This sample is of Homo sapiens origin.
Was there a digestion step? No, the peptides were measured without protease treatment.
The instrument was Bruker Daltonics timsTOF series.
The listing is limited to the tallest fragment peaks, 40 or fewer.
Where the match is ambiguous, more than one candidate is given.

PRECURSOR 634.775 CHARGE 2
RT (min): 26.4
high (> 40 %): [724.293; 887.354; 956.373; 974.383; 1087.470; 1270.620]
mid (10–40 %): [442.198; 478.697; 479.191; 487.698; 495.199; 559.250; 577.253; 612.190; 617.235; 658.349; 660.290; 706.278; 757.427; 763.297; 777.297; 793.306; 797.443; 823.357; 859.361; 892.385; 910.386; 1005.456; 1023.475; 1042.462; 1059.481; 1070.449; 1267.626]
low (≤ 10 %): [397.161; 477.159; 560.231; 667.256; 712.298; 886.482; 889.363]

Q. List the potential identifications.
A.
  KFADDM[Oxidation]YSLY (0.99)

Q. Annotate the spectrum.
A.
ion	m/z
b5	577.253
b6	724.293
b7	887.354
b8	974.383
b8²⁺	487.698
b9	1087.470
b5-H2O	559.250
b5-NH3	560.231
b6-CH4SO	660.290
b6-H2O	706.278
b7-CH4SO	823.357
b8-CH4SO	910.386
b8-H2O	956.373
b8-H2O²⁺	478.697
b9-CH4SO	1023.475
b9-NH3	1070.449
a7	859.361
a9	1059.481

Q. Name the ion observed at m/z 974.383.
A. Assignment for m/z 974.383: b8, i.e. the first 8 residues (KFADDMYS), charge 1+.